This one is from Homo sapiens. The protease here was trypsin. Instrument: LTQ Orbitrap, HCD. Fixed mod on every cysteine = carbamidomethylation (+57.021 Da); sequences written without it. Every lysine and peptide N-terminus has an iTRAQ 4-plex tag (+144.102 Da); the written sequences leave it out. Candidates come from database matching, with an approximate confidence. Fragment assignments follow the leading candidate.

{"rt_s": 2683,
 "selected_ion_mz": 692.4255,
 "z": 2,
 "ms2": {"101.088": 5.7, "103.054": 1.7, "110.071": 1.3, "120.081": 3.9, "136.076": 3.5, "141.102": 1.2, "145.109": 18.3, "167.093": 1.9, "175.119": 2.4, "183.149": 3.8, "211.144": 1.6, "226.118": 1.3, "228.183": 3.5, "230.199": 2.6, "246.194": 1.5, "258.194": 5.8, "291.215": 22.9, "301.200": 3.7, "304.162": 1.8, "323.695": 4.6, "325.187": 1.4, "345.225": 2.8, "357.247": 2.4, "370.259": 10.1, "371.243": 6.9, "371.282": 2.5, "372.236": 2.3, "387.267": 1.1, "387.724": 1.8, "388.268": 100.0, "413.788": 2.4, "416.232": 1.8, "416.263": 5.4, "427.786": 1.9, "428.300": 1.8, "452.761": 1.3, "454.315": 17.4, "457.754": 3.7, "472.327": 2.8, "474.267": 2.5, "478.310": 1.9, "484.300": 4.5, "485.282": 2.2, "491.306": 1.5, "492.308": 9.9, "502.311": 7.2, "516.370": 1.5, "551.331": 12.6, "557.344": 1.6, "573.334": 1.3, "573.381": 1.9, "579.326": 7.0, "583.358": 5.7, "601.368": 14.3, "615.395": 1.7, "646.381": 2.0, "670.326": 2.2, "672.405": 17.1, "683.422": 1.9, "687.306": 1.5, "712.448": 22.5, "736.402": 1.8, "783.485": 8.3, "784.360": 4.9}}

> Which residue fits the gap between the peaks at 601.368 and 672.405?
Between the peaks lies a gap of 71.037, matching alanine (A), for which the residue mass is 71.037.

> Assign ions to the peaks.
291.215 y1, 388.268 y2, 502.311 y3, 615.395 y4, 712.448 y5, 783.485 y6, 258.194 b1, 371.282 b2, 472.327 b3, 601.368 b4, 672.405 b5, 370.259 y2-18, 371.243 y2-17, 484.300 y3-18, 485.282 y3-17, 454.315 b3-18, 583.358 b4-18, 230.199 a1, 683.422 prec-18(2+), 183.149 internal PL-28, 211.144 internal PL, 325.187 internal PLN, 145.109 cleaved tag

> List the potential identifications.
LLTEAPLNPK 0.99

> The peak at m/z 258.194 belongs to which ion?
Peak m/z 258.194 -> b1: the first residue (L), charge 1+.